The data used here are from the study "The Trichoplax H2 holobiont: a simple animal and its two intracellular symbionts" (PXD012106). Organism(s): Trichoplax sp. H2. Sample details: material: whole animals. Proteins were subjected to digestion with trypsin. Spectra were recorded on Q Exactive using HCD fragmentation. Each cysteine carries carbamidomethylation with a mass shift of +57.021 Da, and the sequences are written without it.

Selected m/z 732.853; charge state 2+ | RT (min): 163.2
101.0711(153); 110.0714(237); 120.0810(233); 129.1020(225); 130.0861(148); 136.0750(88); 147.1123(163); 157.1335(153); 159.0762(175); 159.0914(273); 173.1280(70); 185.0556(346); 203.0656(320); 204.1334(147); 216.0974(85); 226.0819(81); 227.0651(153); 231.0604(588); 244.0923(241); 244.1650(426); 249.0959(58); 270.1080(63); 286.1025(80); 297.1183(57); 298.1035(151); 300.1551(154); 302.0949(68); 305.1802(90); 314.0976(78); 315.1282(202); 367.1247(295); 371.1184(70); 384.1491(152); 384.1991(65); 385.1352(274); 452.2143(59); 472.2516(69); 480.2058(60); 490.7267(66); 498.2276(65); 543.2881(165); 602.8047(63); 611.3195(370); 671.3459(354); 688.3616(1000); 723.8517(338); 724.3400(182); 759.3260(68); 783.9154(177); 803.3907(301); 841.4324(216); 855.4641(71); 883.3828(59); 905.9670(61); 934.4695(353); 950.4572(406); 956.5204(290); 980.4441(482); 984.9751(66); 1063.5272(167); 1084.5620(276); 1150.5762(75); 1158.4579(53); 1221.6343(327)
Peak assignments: 147.1123 y1, 204.1334 y2, 305.1802 y3, 688.3616 y7, 803.3907 y8, 950.4572 y9, 1063.5272 y10, 1150.5762 y11, 1221.6343 y12, 611.3195 y12 2+, 244.0923 b2, 315.1282 b3, 129.1020 y1-H2O, 130.0861 y1-NH3, 472.2516 y5-H2O, 671.3459 y7-NH3, 602.8047 y12-NH3 2+, 226.0819 b2-H2O, 227.0651 b2-NH3, 297.1183 b3-H2O, 298.1035 b3-NH3, 384.1491 b4-H2O, 385.1352 b4-NH3, 498.2276 b5-NH3, 759.3260 b7-H2O, 101.0711 a1, 216.0974 a2, 723.8517 precursor-H2O 2+, 724.3400 precursor-NH3 2+, 159.0762 int. AS, 120.0810 F immonium
Top hit: QDASLFDPTNATGK
Est. probability: 99%
Modifications: none
Backbone bonds with an ion: 9 of 13
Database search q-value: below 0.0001
Measured neutral mass: 1463.691 Da